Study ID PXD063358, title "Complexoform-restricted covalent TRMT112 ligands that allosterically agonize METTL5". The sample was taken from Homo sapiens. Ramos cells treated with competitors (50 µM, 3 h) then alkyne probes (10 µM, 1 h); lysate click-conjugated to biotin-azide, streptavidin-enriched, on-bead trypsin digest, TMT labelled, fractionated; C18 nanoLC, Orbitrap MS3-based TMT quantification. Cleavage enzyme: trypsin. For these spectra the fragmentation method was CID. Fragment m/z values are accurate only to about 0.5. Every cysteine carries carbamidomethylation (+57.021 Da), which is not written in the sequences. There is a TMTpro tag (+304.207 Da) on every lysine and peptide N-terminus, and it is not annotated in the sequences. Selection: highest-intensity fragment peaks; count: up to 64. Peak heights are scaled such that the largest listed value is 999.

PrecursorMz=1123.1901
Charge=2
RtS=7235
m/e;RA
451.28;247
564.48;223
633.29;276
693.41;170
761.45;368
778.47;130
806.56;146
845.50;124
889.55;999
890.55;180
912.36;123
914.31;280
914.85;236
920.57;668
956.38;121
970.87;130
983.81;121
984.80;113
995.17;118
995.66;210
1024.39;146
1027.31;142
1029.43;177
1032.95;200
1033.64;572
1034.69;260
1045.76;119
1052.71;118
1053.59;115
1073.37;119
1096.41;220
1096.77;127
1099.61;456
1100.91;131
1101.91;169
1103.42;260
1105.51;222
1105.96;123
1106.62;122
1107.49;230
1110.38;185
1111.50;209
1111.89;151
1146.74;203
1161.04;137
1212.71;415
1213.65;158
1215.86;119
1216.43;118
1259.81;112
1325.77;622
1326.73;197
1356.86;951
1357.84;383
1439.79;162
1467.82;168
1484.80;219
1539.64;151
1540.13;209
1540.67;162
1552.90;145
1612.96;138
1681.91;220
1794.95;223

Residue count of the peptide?
14 residues in total.

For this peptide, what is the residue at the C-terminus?
K (lysine).

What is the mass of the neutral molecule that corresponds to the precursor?
It is 2244.366 Da, since (m/z − 1.00728) × 2 gives that value.

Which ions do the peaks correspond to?
y1 +K (451.28), y2 +I (564.48), y3 +E (693.41), y4 +L (806.56), y5 +N (920.57), y6 +I (1033.64), y7 +L (1146.74), y8 +L (1259.81), y9 +P (1356.86), y10 +Q (1484.80), y11 +Q (1612.96), b3 +SQL (633.29), b4 +Q (761.45), b5 +Q (889.55), b7 +PL (1099.61), b8 +L (1212.71), b9 +I (1325.77), b10 +N (1439.79), b11 +L (1552.90), b12 +E (1681.91), b13 +I (1794.95), b5 isotope (890.55), y6 isotope (1034.69), b8 isotope (1213.65), b9 isotope (1326.73), y9 isotope (1357.84)

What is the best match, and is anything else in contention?
SQLQQPLLINLEIK
Posterior probability: 0.99

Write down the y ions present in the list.
y1, y2, y3, y4, y5, y6, y7, y8, y9, y10 and y11.

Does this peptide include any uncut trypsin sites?
None were missed.

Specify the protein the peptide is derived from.
Nesprin-2 (SYNE2, Q8WXH0), residues 3170 to 3183.